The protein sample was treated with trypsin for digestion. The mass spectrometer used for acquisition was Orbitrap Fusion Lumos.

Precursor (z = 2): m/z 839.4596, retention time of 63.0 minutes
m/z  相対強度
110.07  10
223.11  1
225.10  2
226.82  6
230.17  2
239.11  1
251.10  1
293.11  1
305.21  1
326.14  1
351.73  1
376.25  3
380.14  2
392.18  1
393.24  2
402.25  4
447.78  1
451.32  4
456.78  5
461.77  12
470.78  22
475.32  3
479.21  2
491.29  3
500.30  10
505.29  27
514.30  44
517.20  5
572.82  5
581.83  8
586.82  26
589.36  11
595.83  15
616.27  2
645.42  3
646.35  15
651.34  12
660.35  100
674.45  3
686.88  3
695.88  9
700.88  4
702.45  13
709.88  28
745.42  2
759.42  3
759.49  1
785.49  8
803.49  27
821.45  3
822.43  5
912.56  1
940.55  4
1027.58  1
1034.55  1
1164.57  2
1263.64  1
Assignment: [+304.2071]-AVNITHSYEVVAA
Probability: 99%
Modifications: a TMTpro tag on the N-terminus; Precursor error: -0.7 ppm; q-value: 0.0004; Precursor neutral mass: 1676.905 Da
Labelled peaks:
  660.35 b9++
  514.30 b7++
  709.88 b10++
  505.29 b7-H2O++
  803.49 b5
  586.82 b8-H2O++
  470.78 b6++
  595.83 b8++
  702.45 b4
  461.77 b6-H2O++
  589.36 b3
  110.07 immonium H
  785.49 b5-H2O
  517.20 int(HSYE)
  700.88 b10-H2O++
  940.55 b6
  376.25 b1
  759.42 b11++
  475.32 b2
  674.45 a4
  225.10 int(HS)
  380.14 int(SYE)
  479.21 int(SYEV)
  251.10 int(SY)
  223.11 int(SY-CO)
  392.18 int(YEV)
  293.11 int(YE)
  912.56 a6
  1027.58 b7
  305.21 tag ion
  239.11 int(TH)
  326.14 int(THS)